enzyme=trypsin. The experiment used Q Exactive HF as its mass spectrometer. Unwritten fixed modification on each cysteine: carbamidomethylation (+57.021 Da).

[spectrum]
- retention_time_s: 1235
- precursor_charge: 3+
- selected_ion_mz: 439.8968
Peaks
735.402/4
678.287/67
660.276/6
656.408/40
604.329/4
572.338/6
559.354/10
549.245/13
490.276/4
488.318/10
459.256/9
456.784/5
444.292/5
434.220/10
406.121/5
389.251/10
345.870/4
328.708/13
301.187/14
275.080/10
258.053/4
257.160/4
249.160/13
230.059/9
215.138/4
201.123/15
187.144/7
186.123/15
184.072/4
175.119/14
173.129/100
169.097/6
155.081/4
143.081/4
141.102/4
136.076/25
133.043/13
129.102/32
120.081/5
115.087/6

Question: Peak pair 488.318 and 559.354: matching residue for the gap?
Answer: The peaks are 71.036 apart, matching alanine (A) with residue mass 71.037.

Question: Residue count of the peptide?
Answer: It has 12 residues.

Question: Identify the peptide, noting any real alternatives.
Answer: CNMAGKPAVLTR (confidence 0.99)

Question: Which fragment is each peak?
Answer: y1 +R at 175.119 | y3 +LT at 389.251 | y4 +V at 488.318 | y5 +A at 559.354 | y6 +P at 656.408 | y6++ at 328.708 | y9++ +AGK at 456.784 | b2 +CN at 275.080 | b3 +M at 406.121 | y3-H2O++ at 186.123 | b2-NH3 at 258.053 | a1 at 133.043 | parent-NH3+++ at 434.220 | internal AGK at 257.160

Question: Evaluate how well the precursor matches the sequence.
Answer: m/z (calc) = 439.8970; error = -0.6 ppm.